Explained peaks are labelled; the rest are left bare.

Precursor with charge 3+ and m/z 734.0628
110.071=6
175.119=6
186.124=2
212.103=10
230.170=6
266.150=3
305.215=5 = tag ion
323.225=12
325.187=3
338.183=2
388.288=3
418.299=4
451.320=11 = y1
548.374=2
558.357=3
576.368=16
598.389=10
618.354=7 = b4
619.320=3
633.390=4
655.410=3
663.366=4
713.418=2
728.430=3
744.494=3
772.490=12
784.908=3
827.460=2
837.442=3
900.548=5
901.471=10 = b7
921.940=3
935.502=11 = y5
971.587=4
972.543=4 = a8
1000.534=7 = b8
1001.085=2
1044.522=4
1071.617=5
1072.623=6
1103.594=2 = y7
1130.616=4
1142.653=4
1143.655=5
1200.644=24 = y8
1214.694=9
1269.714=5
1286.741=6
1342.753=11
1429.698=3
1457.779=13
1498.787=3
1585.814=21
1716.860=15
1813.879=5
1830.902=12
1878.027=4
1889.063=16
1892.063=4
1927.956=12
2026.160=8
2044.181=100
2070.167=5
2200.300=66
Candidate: (tmtpro)-GQAGPEGVPPAPEEEK(tmtpro)
Confidence: fairly high, 90%
Modifications: a TMTpro tag on the N-terminus and a TMTpro tag on K16 | Precursor mass error: -0.1 ppm | Cleavages seen: 6 of 15 | Residues whose order the peaks leave open: G1-G4, P5-G7, P10-A11, P12-E15

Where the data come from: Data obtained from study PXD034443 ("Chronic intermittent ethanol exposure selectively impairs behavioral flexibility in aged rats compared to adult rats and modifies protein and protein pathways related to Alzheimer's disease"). The sample comes from Rattus norvegicus. Recorded for this sample: material: hippocampus; time: young adult (8 weeks old at start); tmt mix: ethanol gavage and water gavage rats; fraction: 10. Protein cleavage by trypsin. Instrument used: Q Exactive HF.